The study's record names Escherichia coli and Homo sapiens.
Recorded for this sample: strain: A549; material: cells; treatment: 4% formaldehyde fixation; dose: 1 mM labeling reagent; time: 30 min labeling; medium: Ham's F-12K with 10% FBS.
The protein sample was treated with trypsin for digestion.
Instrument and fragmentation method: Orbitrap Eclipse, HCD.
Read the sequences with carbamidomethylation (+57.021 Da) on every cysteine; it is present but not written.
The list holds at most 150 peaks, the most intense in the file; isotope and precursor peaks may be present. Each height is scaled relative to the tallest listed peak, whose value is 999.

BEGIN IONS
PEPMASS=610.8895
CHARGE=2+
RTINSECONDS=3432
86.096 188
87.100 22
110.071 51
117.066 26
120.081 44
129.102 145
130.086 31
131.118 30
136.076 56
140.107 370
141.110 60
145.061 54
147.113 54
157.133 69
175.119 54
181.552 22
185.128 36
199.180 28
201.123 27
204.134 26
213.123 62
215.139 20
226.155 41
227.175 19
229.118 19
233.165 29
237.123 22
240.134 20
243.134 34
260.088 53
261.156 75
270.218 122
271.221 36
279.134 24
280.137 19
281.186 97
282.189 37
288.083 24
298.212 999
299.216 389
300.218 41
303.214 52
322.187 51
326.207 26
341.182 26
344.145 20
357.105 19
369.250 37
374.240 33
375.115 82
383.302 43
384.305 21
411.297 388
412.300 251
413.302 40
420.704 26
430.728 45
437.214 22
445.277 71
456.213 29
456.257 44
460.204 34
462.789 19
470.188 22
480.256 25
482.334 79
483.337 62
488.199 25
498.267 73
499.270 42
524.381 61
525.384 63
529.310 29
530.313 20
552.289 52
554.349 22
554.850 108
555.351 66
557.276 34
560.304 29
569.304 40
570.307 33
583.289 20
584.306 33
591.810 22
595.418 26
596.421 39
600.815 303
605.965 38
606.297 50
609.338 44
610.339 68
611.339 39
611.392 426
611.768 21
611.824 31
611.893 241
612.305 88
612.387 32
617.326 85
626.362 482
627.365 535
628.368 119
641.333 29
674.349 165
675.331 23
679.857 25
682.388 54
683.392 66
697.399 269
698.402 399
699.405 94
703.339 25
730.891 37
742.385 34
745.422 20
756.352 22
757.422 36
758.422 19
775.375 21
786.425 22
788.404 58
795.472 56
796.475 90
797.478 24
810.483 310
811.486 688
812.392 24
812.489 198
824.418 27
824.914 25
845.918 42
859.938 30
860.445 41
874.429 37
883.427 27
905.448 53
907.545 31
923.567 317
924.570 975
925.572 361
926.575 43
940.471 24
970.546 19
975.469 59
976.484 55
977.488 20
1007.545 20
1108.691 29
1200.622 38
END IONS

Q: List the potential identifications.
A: IK(prop)IIAPPERK [0.90]

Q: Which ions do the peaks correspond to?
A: 86.096 -> immonium L/I | 87.100 -> immonium L/I iso1 | 129.102 -> y1-H2O | 130.086 -> y1-NH3 | 147.113 -> y1 | 270.218 -> a2 | 271.221 -> a2 iso1 | 281.186 -> b2-NH3 | 282.189 -> b2-NH3 iso1 | 298.212 -> b2 | 299.216 -> b2 iso1 | 300.218 -> b2 iso2 | 303.214 -> y2 | 383.302 -> a3 | 384.305 -> a3 iso1 | 411.297 -> b3 | 480.256 -> int(PPER) | 482.334 -> int(K(prop)IIA) | 524.381 -> b4 | 529.310 -> y4 | 530.313 -> y4 iso1 | 554.349 -> y9++ | 595.418 -> b5 | 626.362 -> y5 | 697.399 -> y6 | 810.483 -> y7 | 923.567 -> y8

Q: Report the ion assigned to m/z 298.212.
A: mz=298.212; ion=b2; description=the first 2 residues (IK), charge 1+

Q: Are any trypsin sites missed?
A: 1 (after R9).